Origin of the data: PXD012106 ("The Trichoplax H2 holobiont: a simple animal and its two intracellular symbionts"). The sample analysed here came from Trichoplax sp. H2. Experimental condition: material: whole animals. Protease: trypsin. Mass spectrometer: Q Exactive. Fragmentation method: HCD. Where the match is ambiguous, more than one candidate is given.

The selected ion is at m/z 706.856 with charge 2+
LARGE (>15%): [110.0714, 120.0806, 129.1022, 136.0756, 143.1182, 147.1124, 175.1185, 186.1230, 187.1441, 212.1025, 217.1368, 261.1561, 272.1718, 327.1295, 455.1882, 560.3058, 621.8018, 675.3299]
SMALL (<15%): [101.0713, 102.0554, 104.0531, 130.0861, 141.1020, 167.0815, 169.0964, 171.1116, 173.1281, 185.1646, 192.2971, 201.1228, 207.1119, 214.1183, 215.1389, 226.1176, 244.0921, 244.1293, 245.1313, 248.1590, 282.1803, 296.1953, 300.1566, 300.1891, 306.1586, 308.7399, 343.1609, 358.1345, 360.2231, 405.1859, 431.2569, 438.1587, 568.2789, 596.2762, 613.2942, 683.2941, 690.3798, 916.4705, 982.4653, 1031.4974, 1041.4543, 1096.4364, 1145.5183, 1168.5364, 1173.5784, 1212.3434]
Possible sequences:
1) GIPNDQIDEAVNK, 0.99
Share of listed intensity explained: 44% | Bond coverage: 9 of 12 | Measured neutral mass: 1411.697 Da | Order not shown by the fragments: G1-I2, P3-N4, Q6-I7
Fragment annotation: 147.11: y1, 261.16: y2, 360.22: y3, 431.26: y4, 560.31: y5, 675.33: y6, 916.47: y8, 1031.50: y9, 621.80: y11^2+, 171.11: b2, 129.10: y1-18, 130.09: y1-17, 244.13: y2-17, 613.29: y11-17^2+, 143.12: a2, 300.16: internal EAV, 327.13: internal PND, 358.13: internal NDQ, 455.19: internal PNDQ, 683.29: internal PNDQID, 101.07: imm Q, 102.06: imm E